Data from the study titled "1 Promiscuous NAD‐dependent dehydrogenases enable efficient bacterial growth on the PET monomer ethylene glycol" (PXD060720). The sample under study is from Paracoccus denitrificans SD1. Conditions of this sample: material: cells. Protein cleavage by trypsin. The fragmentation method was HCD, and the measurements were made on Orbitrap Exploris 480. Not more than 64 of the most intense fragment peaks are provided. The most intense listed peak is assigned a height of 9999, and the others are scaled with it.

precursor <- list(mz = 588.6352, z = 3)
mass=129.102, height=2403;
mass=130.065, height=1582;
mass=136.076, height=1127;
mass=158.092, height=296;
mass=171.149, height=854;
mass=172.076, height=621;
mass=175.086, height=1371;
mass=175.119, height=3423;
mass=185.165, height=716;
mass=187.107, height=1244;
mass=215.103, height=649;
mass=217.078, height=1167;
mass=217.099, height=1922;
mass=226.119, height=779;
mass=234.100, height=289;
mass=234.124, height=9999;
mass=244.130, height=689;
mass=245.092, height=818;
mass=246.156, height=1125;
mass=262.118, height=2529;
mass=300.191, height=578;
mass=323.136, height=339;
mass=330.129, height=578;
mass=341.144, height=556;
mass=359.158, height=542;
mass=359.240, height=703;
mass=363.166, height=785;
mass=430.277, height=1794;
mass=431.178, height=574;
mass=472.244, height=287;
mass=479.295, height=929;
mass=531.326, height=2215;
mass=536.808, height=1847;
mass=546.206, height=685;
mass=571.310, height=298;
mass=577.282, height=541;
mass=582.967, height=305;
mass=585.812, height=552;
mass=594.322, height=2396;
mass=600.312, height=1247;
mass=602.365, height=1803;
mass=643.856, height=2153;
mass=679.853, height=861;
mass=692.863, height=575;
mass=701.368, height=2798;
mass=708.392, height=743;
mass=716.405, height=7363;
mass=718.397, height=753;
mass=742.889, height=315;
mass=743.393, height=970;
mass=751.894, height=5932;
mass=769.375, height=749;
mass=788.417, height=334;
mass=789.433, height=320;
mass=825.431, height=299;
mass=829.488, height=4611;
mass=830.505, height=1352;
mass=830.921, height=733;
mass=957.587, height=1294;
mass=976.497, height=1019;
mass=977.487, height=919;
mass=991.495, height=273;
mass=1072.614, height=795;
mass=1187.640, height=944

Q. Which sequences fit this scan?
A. {"NFTDVDDKINATALAR": "99%"}

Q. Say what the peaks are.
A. 175.12 y1 | 246.16 y2 | 359.24 y3 | 430.28 y4 | 531.33 y5 | 602.37 y6 | 716.41 y7 | 829.49 y8 | 957.59 y9 | 479.30 y9^2 | 1072.61 y10 | 536.81 y10^2 | 1187.64 y11 | 594.32 y11^2 | 643.86 y12^2 | 701.37 y13^2 | 751.89 y14^2 | 825.43 y15^2 | 262.12 b2 | 363.17 b3 | 158.09 y1-NH3 | 585.81 y11-NH3^2 | 692.86 y13-NH3^2 | 742.89 y14-H2O^2 | 245.09 b2-NH3 | 234.12 a2 | 187.11 DV-CO internal | 215.10 DV internal | 244.13 DK internal | 330.13 DVD internal | 359.16 DDK internal | 431.18 TDVD internal | 472.24 DDKI internal